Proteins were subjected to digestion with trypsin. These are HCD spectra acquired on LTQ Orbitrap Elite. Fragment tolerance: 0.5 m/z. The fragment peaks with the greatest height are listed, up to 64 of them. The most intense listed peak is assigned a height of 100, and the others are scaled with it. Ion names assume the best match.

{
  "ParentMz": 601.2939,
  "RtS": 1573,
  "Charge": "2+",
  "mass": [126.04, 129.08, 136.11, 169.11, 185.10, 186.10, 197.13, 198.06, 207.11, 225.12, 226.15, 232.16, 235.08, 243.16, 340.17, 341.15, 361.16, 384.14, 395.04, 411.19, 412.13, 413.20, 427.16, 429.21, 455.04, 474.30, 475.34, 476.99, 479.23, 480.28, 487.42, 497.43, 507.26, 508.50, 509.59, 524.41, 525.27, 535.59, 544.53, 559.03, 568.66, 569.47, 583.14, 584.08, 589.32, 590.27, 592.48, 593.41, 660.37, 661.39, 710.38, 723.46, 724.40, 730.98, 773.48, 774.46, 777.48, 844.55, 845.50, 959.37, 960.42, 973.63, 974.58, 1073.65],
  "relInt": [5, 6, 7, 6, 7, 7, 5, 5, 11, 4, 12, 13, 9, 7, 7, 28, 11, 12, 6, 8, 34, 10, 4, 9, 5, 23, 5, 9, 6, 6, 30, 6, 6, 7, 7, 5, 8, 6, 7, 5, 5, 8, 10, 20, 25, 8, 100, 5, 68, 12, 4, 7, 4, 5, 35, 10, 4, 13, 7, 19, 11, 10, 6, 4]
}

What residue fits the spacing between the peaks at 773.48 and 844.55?
The distance between the peaks is 71.07, which fits the residue mass of alanine (A), 71.04.

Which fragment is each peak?
232.16 (y_2 +GR), 361.16 (y_3 +E), 474.30 (y_4 +I), 589.32 (y_5 +D), 660.37 (y_6 +A), 773.48 (y_7 +L), 844.55 (y_8 +A), 959.37 (y_9 +D), 1073.65 (y_10 +N), 243.16 (b_2 +QN), 429.21 (b_4 +DA), 225.12 (b_2-18), 226.15 (b_2-17), 340.17 (b_3-18), 341.15 (b_3-17), 411.19 (b_4-18), 412.13 (b_4-17), 524.41 (b_5-18), 525.27 (b_5-17), 710.38 (b_7-18), 592.48 (precursor-18^2+), 413.20 (b_4-17 isotope), 475.34 (y_4 isotope), 590.27 (y_5 isotope), 661.39 (y_6 isotope), 774.46 (y_7 isotope), 845.50 (y_8 isotope), 960.42 (y_9 isotope)

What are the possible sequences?
1. QNDALADIEGR	very strong

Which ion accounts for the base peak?
m/z 592.48, ion precursor-18^2+, the whole peptide after loss of water.

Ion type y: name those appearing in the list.
y2, y3, y4, y5, y6, y7, y8, y9 and y10.